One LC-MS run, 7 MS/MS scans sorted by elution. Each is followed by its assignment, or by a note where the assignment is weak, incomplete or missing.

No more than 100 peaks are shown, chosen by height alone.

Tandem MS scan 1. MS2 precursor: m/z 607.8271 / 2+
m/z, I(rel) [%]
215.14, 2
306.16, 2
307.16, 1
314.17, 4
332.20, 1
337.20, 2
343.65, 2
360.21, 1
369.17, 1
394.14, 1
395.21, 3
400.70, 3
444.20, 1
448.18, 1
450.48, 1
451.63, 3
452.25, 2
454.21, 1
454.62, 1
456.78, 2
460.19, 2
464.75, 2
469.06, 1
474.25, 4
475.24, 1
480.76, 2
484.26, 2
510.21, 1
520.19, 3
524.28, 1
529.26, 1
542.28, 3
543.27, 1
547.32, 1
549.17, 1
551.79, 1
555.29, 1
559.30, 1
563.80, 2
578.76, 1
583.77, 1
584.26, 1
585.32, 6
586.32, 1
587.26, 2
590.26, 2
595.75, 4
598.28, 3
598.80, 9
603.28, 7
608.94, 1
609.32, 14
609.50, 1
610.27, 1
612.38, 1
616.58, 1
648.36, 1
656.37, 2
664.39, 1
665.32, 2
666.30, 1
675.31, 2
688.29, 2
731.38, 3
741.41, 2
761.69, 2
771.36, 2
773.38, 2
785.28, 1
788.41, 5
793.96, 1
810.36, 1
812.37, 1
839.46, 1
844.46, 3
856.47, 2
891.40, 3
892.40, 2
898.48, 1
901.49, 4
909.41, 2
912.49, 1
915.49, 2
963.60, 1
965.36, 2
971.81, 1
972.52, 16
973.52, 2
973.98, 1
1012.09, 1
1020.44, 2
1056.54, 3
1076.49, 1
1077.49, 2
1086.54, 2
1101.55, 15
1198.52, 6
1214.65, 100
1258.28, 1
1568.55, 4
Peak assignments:
| m/z | ion |
|---|---|
| 215.14 | a2 |
| 314.17 | b3 |
| 360.21 | y4 |
| 474.25 | y5 |
| 542.28 | y10-H2O^2+ |
| 603.28 | y6 |
| 612.38 | b5 |
| 741.41 | b6 |
| 771.36 | y7-NH3 |
| 788.41 | y7 |
| 901.49 | y8 |
| 912.49 | b8 |
| 972.52 | y9 |
| 973.52 | y9 isotope |
| 1101.55 | y10 |
| 1214.65 | prec |
Peptide candidates:
1. LEALK(+57.02)ENGGAR (75%)

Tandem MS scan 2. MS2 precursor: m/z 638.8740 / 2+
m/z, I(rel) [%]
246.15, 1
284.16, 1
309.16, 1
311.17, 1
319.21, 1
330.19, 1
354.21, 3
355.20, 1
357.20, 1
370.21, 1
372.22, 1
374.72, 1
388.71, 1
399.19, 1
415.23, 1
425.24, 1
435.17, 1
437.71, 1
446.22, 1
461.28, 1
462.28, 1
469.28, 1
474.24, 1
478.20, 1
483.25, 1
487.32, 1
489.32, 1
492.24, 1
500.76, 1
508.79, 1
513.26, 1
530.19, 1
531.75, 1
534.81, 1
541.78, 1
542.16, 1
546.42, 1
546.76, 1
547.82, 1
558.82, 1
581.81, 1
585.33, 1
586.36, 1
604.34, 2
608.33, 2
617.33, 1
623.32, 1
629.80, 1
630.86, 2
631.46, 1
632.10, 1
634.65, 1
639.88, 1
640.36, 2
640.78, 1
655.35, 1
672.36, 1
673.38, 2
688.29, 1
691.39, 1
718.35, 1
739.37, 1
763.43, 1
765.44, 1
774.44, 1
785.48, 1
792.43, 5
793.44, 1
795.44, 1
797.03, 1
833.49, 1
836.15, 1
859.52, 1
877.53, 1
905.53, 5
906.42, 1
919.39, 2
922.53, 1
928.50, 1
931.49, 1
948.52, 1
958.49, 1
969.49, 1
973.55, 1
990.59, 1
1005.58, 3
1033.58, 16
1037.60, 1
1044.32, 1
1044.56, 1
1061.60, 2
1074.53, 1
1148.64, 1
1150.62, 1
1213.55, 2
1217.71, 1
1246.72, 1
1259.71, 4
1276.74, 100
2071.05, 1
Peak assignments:
| m/z | ion |
|---|---|
| 354.21 | y3-H2O |
| 355.20 | y3-NH3 |
| 372.22 | y3 |
| 474.24 | b5-NH3 |
| 508.79 | b10-NH3^2+ |
| 586.36 | y5 |
| 673.38 | y6 |
| 691.39 | b7 |
| 774.44 | b8-H2O |
| 792.43 | b8 |
| 793.44 | b8 isotope |
| 905.53 | b9 |
| 1005.58 | y10-H2O |
| 1033.58 | b10 |
| 1276.74 | prec |
Peptide candidates:
1. RPAS(-18.01)PISTIQPK (20%)
2. RPASPIS(-18.01)TIQPK (15%)

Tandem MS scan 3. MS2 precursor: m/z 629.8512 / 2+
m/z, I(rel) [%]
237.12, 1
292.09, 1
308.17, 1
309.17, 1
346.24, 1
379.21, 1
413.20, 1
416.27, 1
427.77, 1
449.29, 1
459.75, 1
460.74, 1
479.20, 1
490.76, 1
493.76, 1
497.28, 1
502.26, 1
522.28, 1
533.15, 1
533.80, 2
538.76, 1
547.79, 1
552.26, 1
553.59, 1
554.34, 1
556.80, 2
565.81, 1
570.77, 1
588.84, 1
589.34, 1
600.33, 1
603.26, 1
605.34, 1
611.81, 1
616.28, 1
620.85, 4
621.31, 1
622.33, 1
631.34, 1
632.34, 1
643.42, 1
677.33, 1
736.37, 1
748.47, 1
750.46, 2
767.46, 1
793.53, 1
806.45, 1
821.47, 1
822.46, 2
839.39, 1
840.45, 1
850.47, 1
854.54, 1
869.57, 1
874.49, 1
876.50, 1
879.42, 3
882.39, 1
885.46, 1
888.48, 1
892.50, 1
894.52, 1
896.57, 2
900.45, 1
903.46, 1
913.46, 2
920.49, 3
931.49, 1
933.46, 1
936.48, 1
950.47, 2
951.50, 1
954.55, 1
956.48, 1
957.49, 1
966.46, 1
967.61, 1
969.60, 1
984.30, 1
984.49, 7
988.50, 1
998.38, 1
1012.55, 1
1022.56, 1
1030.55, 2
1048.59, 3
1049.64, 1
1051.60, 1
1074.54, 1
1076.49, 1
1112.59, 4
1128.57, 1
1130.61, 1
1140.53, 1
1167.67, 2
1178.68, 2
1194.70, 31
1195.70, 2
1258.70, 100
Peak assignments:
| m/z | ion |
|---|---|
| 292.09 | b3 |
| 346.24 | y3 |
| 547.79 | b11-H2O^2+ |
| 556.80 | b11^2+ |
| 616.28 | b6 |
| 620.85 | prec-H2O^2+ |
| 643.42 | y6 |
| 736.37 | b8-CH4SO |
| 885.46 | a9 |
| 896.57 | y8 |
| 913.46 | b9 |
| 920.49 | b10-CH4SO |
| 967.61 | y9 |
| 984.49 | b10 |
| 1048.59 | b11-CH4SO |
| 1112.59 | b11 |
| 1258.70 | prec |
Peptide candidates:
1. SGM(+15.99)APRPSLAKK (85%)

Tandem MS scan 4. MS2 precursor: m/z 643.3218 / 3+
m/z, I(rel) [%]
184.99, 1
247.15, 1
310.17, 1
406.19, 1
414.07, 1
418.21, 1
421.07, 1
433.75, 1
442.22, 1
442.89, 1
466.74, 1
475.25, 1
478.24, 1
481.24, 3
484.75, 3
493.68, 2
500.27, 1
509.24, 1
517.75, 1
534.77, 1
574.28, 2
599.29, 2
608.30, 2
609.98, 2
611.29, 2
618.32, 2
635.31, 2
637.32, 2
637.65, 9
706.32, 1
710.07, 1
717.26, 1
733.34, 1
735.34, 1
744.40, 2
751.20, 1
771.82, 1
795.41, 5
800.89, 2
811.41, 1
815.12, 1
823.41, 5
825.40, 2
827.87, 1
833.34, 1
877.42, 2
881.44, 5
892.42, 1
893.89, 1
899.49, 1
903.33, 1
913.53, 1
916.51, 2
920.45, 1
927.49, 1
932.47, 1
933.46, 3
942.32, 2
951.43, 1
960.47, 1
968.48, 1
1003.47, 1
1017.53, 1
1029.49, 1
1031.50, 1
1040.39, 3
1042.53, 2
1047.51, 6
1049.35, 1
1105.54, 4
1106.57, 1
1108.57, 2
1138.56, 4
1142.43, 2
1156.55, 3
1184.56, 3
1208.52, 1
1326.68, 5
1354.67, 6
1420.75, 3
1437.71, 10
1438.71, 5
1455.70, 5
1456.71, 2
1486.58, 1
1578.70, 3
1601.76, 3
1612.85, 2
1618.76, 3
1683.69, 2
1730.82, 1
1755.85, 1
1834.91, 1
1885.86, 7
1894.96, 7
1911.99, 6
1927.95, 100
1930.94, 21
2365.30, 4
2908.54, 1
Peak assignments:
| m/z | ion |
|---|---|
| 310.17 | y2 |
| 484.75 | y8^2+ |
| 509.24 | internal PYTF |
| 574.28 | y4 |
| 637.32 | prec-H2O^3+ |
| 637.65 | prec-NH3^3+ |
| 744.40 | y6 |
| 795.41 | a7 |
| 800.89 | b14-H2O^2+ |
| 823.41 | b7 |
| 881.44 | y7 |
| 920.45 | y15-NH3^2+ |
| 932.47 | a8 |
| 960.47 | b8 |
| 968.48 | y8 |
| 1029.49 | b9-H2O |
| 1047.51 | b9 |
| 1105.54 | y9 |
| 1184.56 | b10 |
| 1354.67 | b12 |
| 1437.71 | b13-H2O |
| 1438.71 | b13-H2O isotope |
| 1455.70 | b13 |
| 1456.71 | b13 isotope |
| 1601.76 | b14-NH3 |
| 1618.76 | b14 |
| 1927.95 | prec |
Peptide candidates:
1. ASRPYTFHSHGITYYK (85%)

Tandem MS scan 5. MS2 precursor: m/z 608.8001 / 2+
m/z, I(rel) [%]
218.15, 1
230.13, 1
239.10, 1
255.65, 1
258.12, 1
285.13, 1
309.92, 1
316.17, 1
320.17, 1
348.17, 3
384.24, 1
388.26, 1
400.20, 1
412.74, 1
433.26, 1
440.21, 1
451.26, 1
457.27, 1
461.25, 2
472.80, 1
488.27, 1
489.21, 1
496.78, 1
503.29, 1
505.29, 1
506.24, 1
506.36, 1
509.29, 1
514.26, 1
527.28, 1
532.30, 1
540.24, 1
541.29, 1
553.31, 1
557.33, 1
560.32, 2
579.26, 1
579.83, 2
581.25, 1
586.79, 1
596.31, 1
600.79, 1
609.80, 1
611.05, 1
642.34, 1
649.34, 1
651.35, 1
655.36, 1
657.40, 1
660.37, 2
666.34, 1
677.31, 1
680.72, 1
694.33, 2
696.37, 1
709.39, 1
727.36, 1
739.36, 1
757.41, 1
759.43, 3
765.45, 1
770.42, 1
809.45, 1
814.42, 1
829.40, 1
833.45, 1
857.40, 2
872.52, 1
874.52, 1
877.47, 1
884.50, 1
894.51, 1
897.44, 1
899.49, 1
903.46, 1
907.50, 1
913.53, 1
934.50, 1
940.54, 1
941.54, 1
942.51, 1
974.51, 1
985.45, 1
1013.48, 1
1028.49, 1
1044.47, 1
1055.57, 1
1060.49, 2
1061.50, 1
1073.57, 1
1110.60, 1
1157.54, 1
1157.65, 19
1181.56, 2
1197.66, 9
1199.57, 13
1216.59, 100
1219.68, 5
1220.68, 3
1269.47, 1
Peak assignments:
| m/z | ion |
|---|---|
| 320.17 | b2 |
| 440.21 | y8-H2O^2+ |
| 506.24 | y4-NH3 |
| 581.25 | b5 |
| 666.34 | a6 |
| 677.31 | b6-NH3 |
| 694.33 | b6 |
| 739.36 | y6 |
| 829.40 | a7 |
| 857.40 | b7 |
| 897.44 | y8 |
| 985.45 | b8 |
| 1060.49 | y9 |
| 1061.50 | y9 isotope |
| 1216.59 | prec |
Peptide candidates:
1. RYGTCIYQGR (85%)

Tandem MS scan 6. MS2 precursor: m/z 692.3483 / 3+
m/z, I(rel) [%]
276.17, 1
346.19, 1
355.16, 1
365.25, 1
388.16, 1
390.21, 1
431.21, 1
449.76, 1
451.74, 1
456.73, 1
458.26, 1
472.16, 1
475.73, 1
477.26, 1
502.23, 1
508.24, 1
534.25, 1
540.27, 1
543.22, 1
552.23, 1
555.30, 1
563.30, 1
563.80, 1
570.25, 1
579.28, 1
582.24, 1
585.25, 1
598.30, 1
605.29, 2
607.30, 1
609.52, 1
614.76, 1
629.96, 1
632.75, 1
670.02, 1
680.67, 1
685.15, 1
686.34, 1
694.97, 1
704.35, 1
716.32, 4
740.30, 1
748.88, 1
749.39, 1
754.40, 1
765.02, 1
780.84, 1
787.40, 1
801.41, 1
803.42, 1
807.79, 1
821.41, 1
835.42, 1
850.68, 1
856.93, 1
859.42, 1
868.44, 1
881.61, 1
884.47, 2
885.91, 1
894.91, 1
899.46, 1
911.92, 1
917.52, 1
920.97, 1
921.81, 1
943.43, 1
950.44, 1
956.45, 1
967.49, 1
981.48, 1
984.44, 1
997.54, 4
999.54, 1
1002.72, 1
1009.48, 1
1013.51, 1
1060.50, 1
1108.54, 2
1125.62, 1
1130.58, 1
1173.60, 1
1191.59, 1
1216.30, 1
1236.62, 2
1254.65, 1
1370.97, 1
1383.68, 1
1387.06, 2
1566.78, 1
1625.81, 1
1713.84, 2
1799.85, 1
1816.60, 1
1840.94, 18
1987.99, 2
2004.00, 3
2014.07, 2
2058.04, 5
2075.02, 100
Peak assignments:
| m/z | ion |
|---|---|
| 276.17 | y2 |
| 458.26 | internal KSEL |
| 475.73 | b8^2+ |
| 508.24 | internal YKSE |
| 534.25 | y4 |
| 563.30 | y10^2+ |
| 579.28 | b5 |
| 605.29 | y5 |
| 686.34 | b12^2+ |
| 704.35 | y6 |
| 748.88 | y13^2+ |
| 749.39 | y13^2+ isotope |
| 801.41 | y7 |
| 821.41 | b7 |
| 856.93 | y15^2+ |
| 920.97 | y16^2+ |
| 950.44 | b8 |
| 997.54 | y9 |
| 1060.50 | b9-H2O |
| 1108.54 | y10-NH3 |
| 1125.62 | y10 |
| 1173.60 | b10-H2O |
| 1191.59 | b10 |
| 1236.62 | y11-H2O |
| 1254.65 | y11 |
| 1383.68 | y12 |
| 1625.81 | y14 |
| 1799.85 | b16 |
| 1840.94 | y16 |
| 2004.00 | y17 |
Peptide candidates:
1. AYKSELEEQLT(-18.01)PVAEETR (80%)

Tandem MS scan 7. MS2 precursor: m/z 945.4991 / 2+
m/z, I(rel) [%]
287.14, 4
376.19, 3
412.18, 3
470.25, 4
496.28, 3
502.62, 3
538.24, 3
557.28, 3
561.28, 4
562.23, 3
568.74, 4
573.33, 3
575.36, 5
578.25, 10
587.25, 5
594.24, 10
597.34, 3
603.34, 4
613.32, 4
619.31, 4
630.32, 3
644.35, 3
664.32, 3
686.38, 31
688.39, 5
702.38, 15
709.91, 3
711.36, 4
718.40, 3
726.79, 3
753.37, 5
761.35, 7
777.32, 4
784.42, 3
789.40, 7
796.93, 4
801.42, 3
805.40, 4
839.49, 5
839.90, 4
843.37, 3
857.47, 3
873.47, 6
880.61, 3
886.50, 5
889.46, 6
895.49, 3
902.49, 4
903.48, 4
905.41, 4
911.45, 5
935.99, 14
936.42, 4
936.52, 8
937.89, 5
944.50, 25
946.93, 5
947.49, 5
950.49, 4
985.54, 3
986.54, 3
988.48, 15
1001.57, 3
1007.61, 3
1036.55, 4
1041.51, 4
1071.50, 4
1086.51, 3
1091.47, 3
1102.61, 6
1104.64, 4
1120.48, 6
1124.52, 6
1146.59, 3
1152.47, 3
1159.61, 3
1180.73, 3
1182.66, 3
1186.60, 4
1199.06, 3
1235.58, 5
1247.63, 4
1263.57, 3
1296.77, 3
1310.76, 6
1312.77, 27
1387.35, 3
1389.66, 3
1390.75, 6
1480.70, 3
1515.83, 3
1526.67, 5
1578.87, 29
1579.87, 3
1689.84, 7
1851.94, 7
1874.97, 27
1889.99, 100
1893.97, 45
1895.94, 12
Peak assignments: none made
Peptide candidates: no confident match

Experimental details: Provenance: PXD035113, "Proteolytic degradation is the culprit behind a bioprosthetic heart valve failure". Source species: Homo sapiens. Digest: trypsin. The spectra were recorded on maXis.